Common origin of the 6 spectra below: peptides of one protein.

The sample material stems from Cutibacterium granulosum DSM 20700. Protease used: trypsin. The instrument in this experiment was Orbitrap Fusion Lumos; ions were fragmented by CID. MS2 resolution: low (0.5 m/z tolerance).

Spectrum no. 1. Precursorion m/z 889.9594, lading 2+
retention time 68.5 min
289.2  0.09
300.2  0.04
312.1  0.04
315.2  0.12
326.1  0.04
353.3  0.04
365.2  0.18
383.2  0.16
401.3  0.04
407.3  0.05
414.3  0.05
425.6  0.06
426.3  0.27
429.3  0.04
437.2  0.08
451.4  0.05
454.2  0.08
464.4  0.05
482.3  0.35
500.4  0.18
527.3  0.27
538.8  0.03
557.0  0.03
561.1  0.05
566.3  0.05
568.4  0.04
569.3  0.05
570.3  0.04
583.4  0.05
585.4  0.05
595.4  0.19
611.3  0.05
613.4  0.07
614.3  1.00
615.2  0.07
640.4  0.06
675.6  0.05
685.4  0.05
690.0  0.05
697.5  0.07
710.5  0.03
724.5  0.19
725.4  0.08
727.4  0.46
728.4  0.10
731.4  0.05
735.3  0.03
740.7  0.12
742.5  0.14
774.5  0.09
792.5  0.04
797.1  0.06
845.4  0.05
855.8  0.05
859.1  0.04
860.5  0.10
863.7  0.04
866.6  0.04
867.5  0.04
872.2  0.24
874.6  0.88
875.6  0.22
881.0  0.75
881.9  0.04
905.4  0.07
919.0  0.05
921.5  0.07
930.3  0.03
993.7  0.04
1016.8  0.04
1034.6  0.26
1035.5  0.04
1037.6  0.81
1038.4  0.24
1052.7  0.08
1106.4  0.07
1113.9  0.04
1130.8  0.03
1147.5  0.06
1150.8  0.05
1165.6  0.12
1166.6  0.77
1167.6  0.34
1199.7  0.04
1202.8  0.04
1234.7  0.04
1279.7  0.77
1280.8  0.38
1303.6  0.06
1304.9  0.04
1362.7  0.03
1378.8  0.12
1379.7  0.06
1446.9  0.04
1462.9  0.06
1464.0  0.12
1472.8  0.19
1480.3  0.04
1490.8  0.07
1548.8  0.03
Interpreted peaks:
m/z 289.2: y3 +GGR
m/z 426.3: y4 +H
m/z 527.3: y5 +T
m/z 614.3: y6 +S
m/z 727.4: y7 +I
m/z 874.6: y8 +F
m/z 1037.6: y9 +Y
m/z 1166.6: y10 +E
m/z 1279.7: y11 +L
m/z 640.4: y11²⁺
m/z 1378.8: y12 +V
m/z 690.0: y12²⁺
m/z 740.7: y13²⁺ +T
m/z 300.2: b3 +EGL
m/z 401.3: b4 +T
m/z 500.4: b5 +V
m/z 613.4: b6 +L
m/z 742.5: b7 +E
m/z 1052.7: b9 +YF
m/z 1165.6: b10 +I
m/z 1490.8: b13 +STH
m/z 774.5: b14²⁺ +G
m/z 383.2: b4-H2O
m/z 482.3: b5-H2O
m/z 595.4: b6-H2O
m/z 724.5: b7-H2O
m/z 1034.6: b9-H2O
m/z 1234.7: b11-H2O
m/z 1472.8: b13-H2O
m/z 585.4: a6
m/z 881.0: parent-H2O²⁺
m/z 615.2: y6+i
m/z 725.4: b7-H2O+i
m/z 728.4: y7+i
m/z 875.6: y8+i
m/z 1035.5: b9-H2O+i
m/z 1167.6: y10+i
m/z 1280.8: y11+i
m/z 1379.7: y12+i
Suggested sequence: EGLTVLEYFISTHGGR
Reliability: 0.99
Runners-up: nothing close

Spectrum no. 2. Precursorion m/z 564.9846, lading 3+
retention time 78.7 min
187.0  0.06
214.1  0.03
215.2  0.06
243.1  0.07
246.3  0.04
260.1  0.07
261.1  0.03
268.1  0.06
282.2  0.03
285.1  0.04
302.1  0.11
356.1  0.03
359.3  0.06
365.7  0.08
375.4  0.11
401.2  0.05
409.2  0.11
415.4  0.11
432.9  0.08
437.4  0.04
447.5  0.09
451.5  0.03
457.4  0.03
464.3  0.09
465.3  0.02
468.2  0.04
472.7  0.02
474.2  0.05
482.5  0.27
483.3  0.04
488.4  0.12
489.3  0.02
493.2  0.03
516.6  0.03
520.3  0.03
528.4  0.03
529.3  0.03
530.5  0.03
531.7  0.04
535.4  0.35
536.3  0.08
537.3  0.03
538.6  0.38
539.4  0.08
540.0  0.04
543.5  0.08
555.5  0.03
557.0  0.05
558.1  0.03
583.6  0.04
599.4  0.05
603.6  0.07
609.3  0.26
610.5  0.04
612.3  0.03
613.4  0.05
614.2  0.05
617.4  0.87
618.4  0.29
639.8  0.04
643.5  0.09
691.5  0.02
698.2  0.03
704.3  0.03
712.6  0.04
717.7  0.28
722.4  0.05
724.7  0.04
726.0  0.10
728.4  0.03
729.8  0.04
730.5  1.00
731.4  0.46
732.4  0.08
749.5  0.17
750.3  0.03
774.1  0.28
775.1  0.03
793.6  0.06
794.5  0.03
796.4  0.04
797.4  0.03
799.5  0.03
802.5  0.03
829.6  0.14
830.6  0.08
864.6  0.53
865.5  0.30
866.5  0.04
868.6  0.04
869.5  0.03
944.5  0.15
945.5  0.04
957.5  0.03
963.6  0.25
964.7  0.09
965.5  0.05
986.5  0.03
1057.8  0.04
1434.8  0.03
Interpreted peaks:
m/z 359.3: y3 +VIK
m/z 488.4: y4 +E
m/z 617.4: y5 +E
m/z 730.5: y6 +L
m/z 365.7: y6²⁺
m/z 829.6: y7 +V
m/z 415.4: y7²⁺
m/z 944.5: y8 +D
m/z 464.3: b4
m/z 749.5: b6 +VW
m/z 375.4: b6²⁺
m/z 864.6: b7 +D
m/z 432.9: b7²⁺
m/z 963.6: b8 +V
m/z 482.5: b8²⁺
m/z 538.6: b9²⁺ +L
m/z 717.7: b12²⁺ +EEV
m/z 774.1: b13²⁺ +I
m/z 599.4: y5-H2O
m/z 535.4: a5
m/z 465.3: b4+i
m/z 489.3: y4+i
m/z 618.4: y5+i
m/z 731.4: y6+i
m/z 750.3: b6+i
m/z 830.6: y7+i
m/z 865.5: b7+i
m/z 945.5: y8+i
m/z 964.7: b8+i
Suggested sequence: [-17.0265]-QRPVVWDVLEEVIK
Reliability: 0.99
Runners-up: nothing close

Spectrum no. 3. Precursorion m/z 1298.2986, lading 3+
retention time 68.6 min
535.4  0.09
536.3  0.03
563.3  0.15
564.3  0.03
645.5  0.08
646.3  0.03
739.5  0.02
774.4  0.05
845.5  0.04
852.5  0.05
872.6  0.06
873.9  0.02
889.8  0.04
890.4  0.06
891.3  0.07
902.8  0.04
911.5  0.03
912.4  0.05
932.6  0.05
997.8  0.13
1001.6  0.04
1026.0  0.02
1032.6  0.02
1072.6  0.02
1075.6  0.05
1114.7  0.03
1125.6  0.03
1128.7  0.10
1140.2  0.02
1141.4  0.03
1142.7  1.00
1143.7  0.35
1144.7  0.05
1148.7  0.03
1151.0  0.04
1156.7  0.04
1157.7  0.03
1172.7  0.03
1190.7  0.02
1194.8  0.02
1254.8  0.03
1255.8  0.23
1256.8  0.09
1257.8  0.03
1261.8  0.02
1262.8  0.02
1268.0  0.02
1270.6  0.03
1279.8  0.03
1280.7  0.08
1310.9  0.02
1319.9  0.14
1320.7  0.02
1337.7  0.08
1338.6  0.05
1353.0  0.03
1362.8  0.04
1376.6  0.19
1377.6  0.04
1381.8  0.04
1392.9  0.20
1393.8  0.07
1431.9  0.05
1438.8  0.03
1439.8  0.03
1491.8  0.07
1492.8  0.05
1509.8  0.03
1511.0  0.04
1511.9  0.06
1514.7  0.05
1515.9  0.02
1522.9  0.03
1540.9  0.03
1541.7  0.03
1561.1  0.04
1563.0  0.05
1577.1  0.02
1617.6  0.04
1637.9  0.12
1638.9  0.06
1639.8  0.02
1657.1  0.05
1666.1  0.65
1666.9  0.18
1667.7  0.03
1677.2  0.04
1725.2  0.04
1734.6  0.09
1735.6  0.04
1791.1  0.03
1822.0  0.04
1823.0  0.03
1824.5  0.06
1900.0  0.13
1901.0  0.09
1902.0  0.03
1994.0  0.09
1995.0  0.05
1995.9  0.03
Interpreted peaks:
m/z 645.5: y6
m/z 774.4: y7 +E
m/z 845.5: y8 +A
m/z 932.6: y9 +S
m/z 1142.7: y11 +PL
m/z 1255.8: y12 +L
m/z 1392.9: y13 +H
m/z 1491.8: y14 +V
m/z 1563.0: y15 +A
m/z 1822.0: y17 +QM
m/z 1994.0: y19 +GD
m/z 997.8: y19²⁺
m/z 1128.7: y21²⁺ +FD
m/z 1666.1: y31²⁺
m/z 1734.6: y32²⁺ +H
m/z 1791.1: y33²⁺ +L
m/z 563.3: b5
m/z 872.6: b8 +PLV
m/z 1032.6: b9 +C[+57.0215]
m/z 1190.7: b11 +SA
m/z 1337.7: b12 +F
m/z 1522.9: b14 +NA
m/z 1637.9: b15 +D
m/z 1900.0: b17 +FD
m/z 1319.9: b24²⁺
m/z 1376.6: b25²⁺ +L
m/z 1824.5: b34²⁺
m/z 1172.7: b11-H2O
m/z 535.4: a5
m/z 564.3: b5+i
m/z 646.3: y6+i
m/z 1143.7: y11+i
m/z 1256.8: y12+i
m/z 1338.6: b12+i
m/z 1393.8: y13+i
m/z 1492.8: y14+i
m/z 1638.9: b15+i
m/z 1823.0: y17+i
m/z 1901.0: b17+i
m/z 1995.0: y19+i
Suggested sequence: AIQLHPLVC[+57.0215]SAFNADFDGDQMAVHLPLSAEAQAEAR
Reliability: 0.99
Runners-up: nothing close

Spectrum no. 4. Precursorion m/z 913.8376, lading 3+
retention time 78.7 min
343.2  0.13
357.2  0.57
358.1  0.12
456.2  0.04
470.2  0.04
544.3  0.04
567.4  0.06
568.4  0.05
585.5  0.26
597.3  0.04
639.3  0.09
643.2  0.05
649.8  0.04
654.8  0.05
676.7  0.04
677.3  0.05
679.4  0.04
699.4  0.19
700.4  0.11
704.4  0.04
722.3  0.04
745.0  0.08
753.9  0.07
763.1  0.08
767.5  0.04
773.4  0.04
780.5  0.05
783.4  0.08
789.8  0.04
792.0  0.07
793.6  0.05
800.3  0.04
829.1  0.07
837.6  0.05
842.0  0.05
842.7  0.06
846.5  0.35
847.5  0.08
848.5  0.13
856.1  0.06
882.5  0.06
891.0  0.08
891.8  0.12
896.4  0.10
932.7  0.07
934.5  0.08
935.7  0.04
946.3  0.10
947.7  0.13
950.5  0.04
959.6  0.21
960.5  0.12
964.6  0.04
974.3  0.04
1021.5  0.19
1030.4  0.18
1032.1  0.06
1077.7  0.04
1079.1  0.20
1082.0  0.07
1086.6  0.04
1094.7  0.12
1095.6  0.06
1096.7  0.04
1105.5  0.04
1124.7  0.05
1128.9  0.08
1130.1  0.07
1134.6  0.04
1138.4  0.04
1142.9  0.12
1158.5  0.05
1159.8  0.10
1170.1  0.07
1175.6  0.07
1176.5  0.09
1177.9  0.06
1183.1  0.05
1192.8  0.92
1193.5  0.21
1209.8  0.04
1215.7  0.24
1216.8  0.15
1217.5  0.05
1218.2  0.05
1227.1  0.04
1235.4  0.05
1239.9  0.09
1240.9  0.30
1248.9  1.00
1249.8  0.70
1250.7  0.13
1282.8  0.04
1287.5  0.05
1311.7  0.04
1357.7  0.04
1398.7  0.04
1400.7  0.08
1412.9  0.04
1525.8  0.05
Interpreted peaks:
m/z 357.2: y3 +LPK
m/z 585.5: y5 +EV
m/z 699.4: y6 +N
m/z 846.5: y7 +F
m/z 959.6: y8 +I
m/z 1215.7: y11 +GQA
m/z 1094.7: b10
m/z 1209.8: b11 +D
m/z 763.1: b14²⁺ +TTL
m/z 891.0: b17²⁺ +GQA
m/z 947.7: b18²⁺ +I
m/z 1021.5: b19²⁺ +F
m/z 1142.9: b21²⁺ +NE
m/z 1248.9: b23²⁺ +VL
m/z 567.4: y5-H2O
m/z 1239.9: b23-H2O²⁺
m/z 358.1: y3+i
m/z 847.5: y7+i
m/z 960.5: y8+i
m/z 1095.6: b10+i
m/z 1216.8: y11+i
Suggested sequence: ELRPDGSILLDTTLGQAIFNEVLPK
Reliability: 0.99
Runners-up: nothing close

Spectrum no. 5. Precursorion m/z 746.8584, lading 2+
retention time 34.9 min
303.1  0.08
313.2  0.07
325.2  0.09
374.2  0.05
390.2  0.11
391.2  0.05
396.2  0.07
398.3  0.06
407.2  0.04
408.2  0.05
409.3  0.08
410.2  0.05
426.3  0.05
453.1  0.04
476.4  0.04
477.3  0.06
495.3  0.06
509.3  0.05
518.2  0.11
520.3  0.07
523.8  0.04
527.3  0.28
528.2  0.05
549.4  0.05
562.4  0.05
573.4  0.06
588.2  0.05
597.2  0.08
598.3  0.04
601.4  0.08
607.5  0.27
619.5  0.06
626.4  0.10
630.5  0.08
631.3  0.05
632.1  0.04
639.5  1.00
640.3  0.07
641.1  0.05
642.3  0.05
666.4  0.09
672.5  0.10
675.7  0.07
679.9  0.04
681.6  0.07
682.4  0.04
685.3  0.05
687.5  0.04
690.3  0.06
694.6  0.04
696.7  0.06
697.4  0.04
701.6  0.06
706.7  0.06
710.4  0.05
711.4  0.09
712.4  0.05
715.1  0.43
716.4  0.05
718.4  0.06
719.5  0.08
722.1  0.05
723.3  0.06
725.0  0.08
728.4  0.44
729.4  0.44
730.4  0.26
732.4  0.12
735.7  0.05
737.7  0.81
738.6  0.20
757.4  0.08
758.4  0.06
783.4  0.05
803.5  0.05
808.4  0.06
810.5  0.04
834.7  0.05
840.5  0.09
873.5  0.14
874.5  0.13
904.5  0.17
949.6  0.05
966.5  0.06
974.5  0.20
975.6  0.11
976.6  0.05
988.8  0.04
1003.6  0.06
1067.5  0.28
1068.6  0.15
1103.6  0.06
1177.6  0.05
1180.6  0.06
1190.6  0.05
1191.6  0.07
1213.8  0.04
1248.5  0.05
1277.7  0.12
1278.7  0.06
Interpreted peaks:
m/z 390.2: y4
m/z 527.3: y5 +H
m/z 626.4: y6 +V
m/z 757.4: y7 +M
m/z 904.5: y8 +M[+15.9949]
m/z 1067.5: y9 +Y
m/z 1180.6: y10 +I
m/z 1277.7: y11 +P
m/z 639.5: y11²⁺
m/z 313.2: b3 +TNP
m/z 426.3: b4 +I
m/z 966.5: b8
m/z 1103.6: b9 +H
m/z 1190.6: b10 +S
m/z 509.3: y5-H2O
m/z 408.2: b4-H2O
m/z 409.3: b4-NH3
m/z 718.4: b6-H2O
m/z 398.3: a4
m/z 737.7: parent-H2O²⁺
m/z 528.2: y5+i
m/z 1068.6: y9+i
m/z 1278.7: y11+i
Suggested sequence: TNPIYM[+15.9949]MVHSGAR
Reliability: 0.95
Runners-up: nothing close

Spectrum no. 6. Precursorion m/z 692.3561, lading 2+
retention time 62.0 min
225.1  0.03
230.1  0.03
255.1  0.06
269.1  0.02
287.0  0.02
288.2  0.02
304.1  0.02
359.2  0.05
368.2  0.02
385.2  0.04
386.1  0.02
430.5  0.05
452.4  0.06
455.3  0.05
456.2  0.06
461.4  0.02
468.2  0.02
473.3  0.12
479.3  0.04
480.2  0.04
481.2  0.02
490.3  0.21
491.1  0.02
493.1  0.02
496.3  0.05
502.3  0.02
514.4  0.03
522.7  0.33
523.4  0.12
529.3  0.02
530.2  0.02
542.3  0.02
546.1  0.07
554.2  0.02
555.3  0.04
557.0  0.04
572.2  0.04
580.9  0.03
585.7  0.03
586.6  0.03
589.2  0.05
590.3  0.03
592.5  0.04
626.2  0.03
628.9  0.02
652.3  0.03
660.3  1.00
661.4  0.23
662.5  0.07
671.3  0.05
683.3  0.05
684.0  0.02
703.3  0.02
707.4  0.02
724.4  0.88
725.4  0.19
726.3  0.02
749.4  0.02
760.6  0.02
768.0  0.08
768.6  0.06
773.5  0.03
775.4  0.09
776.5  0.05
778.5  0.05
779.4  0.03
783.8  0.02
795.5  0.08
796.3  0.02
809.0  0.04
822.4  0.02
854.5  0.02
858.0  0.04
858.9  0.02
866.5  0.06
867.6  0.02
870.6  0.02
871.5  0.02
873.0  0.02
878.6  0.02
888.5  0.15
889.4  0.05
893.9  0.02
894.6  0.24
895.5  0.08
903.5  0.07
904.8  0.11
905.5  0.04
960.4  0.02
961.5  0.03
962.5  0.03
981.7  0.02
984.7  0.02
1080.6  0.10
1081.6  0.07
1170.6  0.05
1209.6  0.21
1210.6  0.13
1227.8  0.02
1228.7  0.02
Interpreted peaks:
m/z 304.1: y2 +ER
m/z 490.3: y3 +W
m/z 589.2: y4 +V
m/z 660.3: y5 +A
m/z 775.4: y6 +D
m/z 888.5: y7 +L
m/z 522.7: y8²⁺ +R
m/z 225.1: b2 +[-17.0265]-QI
m/z 496.3: b4 +DR
m/z 724.4: b6 +LD
m/z 795.5: b7 +A
m/z 894.6: b8 +V
m/z 1080.6: b9 +W
m/z 1209.6: b10 +E
m/z 473.3: y3-NH3
m/z 479.3: b4-NH3
m/z 866.5: a8
m/z 491.1: y3+i
m/z 590.3: y4+i
m/z 661.4: y5+i
m/z 725.4: b6+i
m/z 776.5: y6+i
m/z 796.3: b7+i
m/z 889.4: y7+i
m/z 895.5: b8+i
m/z 1081.6: b9+i
m/z 1210.6: b10+i
Suggested sequence: [-17.0265]-QIDRLDAVWER
Reliability: 0.99
Runners-up: nothing close

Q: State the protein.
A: DNA-directed RNA polymerase subunit beta' (rpoC, A0A9X5LVD1).

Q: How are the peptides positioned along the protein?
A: QIDRLDAVWER (215-225), QRPVVWDVLEEVIK (479-492), AIQLHPLVCSAFNADFDGDQMAVHLPLSAEAQAEAR (521-556), ELRPDGSILLDTTLGQAIFNEVLPK (637-661), TNPIYMMVHSGAR (778-790), EGLTVLEYFISTHGGR (824-839).

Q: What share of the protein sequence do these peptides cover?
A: They account for 115 of the protein's 1293 residues (9%).